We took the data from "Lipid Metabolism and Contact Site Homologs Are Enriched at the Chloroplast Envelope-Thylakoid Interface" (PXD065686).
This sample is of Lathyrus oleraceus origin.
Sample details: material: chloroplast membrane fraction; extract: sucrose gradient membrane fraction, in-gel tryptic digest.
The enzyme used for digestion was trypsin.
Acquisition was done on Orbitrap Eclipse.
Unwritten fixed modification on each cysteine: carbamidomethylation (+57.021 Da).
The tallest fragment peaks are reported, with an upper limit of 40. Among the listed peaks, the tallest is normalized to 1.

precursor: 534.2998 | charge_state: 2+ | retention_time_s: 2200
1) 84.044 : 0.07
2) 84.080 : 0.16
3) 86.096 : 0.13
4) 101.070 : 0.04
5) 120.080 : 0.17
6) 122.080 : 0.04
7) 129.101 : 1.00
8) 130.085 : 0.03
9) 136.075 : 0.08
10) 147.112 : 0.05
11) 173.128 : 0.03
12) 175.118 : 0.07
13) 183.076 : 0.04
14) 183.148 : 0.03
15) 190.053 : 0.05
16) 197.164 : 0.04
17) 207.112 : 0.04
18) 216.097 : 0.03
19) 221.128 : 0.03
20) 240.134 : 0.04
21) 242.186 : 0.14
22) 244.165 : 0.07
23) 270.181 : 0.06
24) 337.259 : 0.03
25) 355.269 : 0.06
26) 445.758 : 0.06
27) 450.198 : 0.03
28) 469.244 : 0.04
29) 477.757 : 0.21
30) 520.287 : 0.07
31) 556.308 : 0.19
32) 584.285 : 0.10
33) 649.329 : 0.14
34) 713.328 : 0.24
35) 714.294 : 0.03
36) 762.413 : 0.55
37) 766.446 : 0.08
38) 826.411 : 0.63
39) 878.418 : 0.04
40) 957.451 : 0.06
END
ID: LKLEYM(+15.99)VR
Probability: 99%
Mods: oxidation on M6
Chemical formula: C48H82N12O13S
Calculated mass: 1066.5845 Da
Precursor mass error: +0.5 ppm
Intensity explained: 56%
Bonds covered: 5 of 7
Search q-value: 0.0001
Protein: Mitochondrial adenine nucleotide transporter BTL3 (KIW84_054018, A0A9D4WUH5)
Species: Pisum sativum
Order not shown by the fragments: Y5-V7
Identified fragments:
  175.118 y1
  584.285 y4
  713.328 y5
  826.411 y6
  477.757 y7++
  242.186 b2
  355.269 b3
  520.287 y4-CH4SO
  649.329 y5-CH4SO
  762.413 y6-CH4SO
  445.758 y7-CH4SO++
  469.244 y7-NH3++
  337.259 b3-H2O
  84.044 imm E-H2O
  84.080 imm K-NH3
  86.096 imm L/I
  136.075 imm Y